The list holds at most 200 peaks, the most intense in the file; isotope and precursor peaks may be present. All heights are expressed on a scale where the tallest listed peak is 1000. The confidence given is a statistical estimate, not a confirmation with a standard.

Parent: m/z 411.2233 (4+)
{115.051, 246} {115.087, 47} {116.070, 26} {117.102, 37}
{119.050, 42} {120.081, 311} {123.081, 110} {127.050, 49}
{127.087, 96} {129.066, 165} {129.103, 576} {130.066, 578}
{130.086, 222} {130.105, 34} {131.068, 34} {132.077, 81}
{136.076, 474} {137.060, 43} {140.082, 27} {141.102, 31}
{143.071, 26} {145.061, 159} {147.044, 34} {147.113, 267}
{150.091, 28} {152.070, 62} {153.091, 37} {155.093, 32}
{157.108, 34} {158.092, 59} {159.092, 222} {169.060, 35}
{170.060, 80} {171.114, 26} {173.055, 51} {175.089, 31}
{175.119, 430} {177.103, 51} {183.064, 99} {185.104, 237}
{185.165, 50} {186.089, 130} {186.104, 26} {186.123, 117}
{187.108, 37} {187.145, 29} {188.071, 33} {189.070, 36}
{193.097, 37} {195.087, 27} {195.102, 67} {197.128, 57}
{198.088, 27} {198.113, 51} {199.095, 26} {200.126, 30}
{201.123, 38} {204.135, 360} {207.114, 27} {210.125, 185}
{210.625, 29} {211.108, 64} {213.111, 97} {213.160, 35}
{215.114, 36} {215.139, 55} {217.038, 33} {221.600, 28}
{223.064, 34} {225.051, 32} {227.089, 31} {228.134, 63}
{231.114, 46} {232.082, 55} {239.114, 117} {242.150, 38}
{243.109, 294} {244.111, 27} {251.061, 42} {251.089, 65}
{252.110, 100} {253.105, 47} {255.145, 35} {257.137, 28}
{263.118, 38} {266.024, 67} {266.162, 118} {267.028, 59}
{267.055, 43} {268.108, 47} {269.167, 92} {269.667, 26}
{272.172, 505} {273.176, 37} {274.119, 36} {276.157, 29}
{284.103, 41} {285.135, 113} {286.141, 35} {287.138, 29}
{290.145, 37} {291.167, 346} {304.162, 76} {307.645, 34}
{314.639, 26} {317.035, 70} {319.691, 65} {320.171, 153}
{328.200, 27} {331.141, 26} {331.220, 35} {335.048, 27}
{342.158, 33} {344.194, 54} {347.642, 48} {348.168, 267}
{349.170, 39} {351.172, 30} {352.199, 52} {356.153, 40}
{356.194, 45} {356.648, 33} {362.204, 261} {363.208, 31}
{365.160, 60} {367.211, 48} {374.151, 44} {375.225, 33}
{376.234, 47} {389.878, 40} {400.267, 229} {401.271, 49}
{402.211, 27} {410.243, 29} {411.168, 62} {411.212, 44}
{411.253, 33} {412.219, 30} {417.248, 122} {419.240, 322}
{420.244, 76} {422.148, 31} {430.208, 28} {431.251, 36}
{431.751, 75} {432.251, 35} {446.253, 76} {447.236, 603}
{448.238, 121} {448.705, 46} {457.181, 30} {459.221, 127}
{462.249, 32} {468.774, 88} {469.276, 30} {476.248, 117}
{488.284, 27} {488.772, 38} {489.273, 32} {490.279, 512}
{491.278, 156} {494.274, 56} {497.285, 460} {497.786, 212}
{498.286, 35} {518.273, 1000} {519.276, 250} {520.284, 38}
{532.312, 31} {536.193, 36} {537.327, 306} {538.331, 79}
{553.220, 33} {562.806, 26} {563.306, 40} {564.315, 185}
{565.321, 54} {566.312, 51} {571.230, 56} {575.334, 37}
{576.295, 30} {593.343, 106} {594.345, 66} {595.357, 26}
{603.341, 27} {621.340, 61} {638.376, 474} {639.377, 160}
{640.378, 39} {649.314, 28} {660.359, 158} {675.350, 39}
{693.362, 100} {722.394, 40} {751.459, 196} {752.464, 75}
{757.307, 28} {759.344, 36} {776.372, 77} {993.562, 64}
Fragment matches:
y1: 175.12
y2: 272.17
y3: 400.27
y4: 537.33
y4 2+: 269.17
y5: 638.38
y5 2+: 319.69
y6: 751.46
y6 2+: 376.23
y8 2+: 468.77
y9: 993.56
y9 2+: 497.29
y10 2+: 562.81
b1: 185.10
b2: 348.17
b3: 447.24
b4: 518.27
b5: 649.31
y1-NH3: 158.09
y2-NH3: 255.15
y7-NH3 2+: 431.75
y9-H2O 2+: 488.28
y9-NH3 2+: 488.77
b2-NH3: 331.14
b3-NH3: 430.21
b3-H2O 2+: 215.11
a1: 157.11
a2: 320.17
a3: 419.24
a4: 490.28
int. GG: 115.05
int. VA: 171.11
int. GQ: 186.09
int. IT-CO: 187.15
int. MG: 189.07
int. IT-H2O: 197.13
int. IT: 215.14
int. TH: 239.11
int. QI: 242.15
int. GGQ: 243.11
int. HK: 266.16
int. ITH: 352.20
int. GGQI: 356.19
int. THK: 367.21
int. MGGQ: 374.15
imm Y: 136.08
int. GGQ M+1: 244.11
y4 2+ M+1: 269.67
y2 M+1: 273.18
b2 M+1: 349.17
y3 M+1: 401.27
a3 M+1: 420.24
y7-NH3 2+ M+1: 432.25
b3 M+1: 448.24
y8 2+ M+1: 469.28
y9-NH3 2+ M+1: 489.27
a4 M+1: 491.28
y9 2+ M+1: 497.79
y9 2+ M+2: 498.29
b4 M+1: 519.28
b4 M+2: 520.28
y4 M+1: 538.33
y5 M+1: 639.38
y5 M+2: 640.38
y6 M+1: 752.46
Match: (+27.99)-RYVAMGGQITHKPR (prob. 0.85)
PTMs: formylation on the N-terminus
Molecular formula: C71H116N24O19S
Theoretical neutral mass: 1640.8569 Da
Error: +4.4 ppm
Intensity explained: 50%
Backbone bonds with an ion: 12 of 13
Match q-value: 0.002

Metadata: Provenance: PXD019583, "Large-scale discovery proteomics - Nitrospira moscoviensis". The sample was taken from Nitrospira moscoviensis. Sample conditions: strain: M-1; genome: NZ_CP011801.1; material: cells; medium: NOB mineral salts medium with nitrite; setting: membrane bioreactor, steady state; extract: membrane protein fraction (DDM solubilised). enzyme=trypsin. Data acquired on Q Exactive.